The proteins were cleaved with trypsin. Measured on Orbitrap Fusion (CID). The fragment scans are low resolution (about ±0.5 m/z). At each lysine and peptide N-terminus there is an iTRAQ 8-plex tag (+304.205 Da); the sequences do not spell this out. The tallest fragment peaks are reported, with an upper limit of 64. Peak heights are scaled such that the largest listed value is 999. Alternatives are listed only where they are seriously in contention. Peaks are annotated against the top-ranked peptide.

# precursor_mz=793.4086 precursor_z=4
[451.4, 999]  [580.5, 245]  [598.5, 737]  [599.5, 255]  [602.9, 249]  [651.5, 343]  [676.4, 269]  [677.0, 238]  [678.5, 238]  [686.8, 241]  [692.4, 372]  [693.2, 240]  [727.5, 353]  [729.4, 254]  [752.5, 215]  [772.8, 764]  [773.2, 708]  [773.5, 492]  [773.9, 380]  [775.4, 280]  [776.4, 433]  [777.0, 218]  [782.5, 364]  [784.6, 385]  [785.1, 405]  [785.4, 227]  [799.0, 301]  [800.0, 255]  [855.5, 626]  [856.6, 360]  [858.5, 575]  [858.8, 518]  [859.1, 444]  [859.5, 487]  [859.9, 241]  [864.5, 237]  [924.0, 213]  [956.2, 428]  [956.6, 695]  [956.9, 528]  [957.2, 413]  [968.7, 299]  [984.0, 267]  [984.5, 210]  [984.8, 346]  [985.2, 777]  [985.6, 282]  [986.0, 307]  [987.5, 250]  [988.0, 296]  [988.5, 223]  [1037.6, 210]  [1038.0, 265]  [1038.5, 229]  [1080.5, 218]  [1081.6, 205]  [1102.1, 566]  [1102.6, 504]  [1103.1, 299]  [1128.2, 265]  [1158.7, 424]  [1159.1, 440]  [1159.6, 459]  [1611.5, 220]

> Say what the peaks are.
451.4 (y1), 580.5 (y2-H2O), 598.5 (y2), 599.5 (y2 isotope), 602.9 (b9++), 676.4 (b10++), 727.5 (y3), 855.5 (y4), 856.6 (y4 isotope), 859.1 (b13++), 924.0 (b14++), 968.7 (y5), 984.0 (y13++), 987.5 (b15++), 1038.0 (b16++), 1102.1 (b17++), 1158.7 (b18++)

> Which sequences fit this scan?
RLEGGSSNVFSMFEQTQIQEFK
Est. probability: 0.99

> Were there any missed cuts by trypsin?
Yes; the enzyme missed 1, after R1.

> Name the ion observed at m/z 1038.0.
What appears at m/z 1038.0 is b16++, namely the first 16 residues (RLEGGSSNVFSMFEQT), charge 2+.